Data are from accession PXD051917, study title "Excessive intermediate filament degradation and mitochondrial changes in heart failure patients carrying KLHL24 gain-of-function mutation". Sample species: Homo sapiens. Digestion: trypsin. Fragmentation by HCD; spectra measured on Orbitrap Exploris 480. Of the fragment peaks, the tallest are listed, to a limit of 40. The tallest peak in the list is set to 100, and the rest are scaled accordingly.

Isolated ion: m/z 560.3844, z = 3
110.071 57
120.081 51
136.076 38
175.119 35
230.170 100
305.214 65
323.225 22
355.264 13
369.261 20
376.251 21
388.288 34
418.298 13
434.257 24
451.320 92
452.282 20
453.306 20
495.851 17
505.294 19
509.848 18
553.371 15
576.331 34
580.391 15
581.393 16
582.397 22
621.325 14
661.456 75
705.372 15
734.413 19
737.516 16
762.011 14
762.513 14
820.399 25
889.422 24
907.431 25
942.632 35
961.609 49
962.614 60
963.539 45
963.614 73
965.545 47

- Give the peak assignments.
  451.32: y_1 +K(+304.21) | 661.46: y_3 +PL | 942.63: y_6 +PAL | 737.52: b_1 +(+304.21)-K(+304.21) | 369.26: b_1(2+) | 453.31: b_3(2+) +PA | 509.85: b_4(2+) +L | 305.21: whole tag

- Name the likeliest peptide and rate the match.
  (+304.21)-K(+304.21)PALPLK(+304.21) (0.95)

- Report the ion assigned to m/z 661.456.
  mz=661.456; ion=y_3; description=the last 3 residues (PLK), charge 1+

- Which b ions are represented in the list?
  b1, b3 and b4.

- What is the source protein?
  CTD small phosphatase-like protein 2 (CTDSPL2, Q05D32), residues 275 to 281.

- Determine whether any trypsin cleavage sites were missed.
  It has none.